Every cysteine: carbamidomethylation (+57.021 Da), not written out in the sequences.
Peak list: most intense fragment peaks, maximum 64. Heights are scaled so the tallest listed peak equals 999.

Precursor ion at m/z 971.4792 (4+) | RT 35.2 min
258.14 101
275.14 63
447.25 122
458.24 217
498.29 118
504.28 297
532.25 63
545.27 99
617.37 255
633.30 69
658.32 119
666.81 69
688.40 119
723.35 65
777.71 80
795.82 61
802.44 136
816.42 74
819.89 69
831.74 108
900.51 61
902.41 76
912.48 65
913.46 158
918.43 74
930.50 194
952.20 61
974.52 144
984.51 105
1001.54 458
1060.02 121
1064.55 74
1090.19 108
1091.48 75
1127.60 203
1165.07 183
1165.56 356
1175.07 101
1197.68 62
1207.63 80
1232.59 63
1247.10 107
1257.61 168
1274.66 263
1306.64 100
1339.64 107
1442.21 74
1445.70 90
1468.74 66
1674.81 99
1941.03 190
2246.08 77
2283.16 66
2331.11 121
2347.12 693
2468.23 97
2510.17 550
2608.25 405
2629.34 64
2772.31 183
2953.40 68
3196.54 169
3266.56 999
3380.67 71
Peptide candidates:
- TYGLM(+15.99)DSHAVLQISSAKPSDAGTYVCLAQNALGTAQK (90%)
PTMs: oxidation on M5
Molecular formula: C166H268N46O57S2
Theoretical neutral mass: 3881.8928 Da
Share of listed intensity explained: 60%
Cleavages seen: 14 of 36
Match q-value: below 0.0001
Observed mass: 3881.888 Da
Peak labels:
447.25 → y_4
504.28 → y_5
617.37 → y_6
688.40 → y_7
802.44 → y_8
930.50 → y_9
1001.54 → y_10
1274.66 → y_12
1091.48 → b_10
666.81 → b_12²⁺
1445.70 → b_13
723.35 → b_13²⁺
2246.08 → b_22
2347.12 → b_23
2510.17 → b_24
2953.40 → b_28
3266.56 → b_31
258.14 → y_2-NH3
912.48 → y_9-H2O
913.46 → y_9-NH3
984.51 → y_10-NH3
1257.61 → y_12-NH3
658.32 → b_12-NH3²⁺
1468.74 → b_14-CH4SO
1165.07 → b_23-H2O²⁺
1165.56 → b_23-NH3²⁺
1247.10 → b_24-NH3²⁺

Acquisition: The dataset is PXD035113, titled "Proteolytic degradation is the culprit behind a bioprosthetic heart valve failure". The sample originates from Homo sapiens. The proteins were cleaved with trypsin. Acquired on maXis.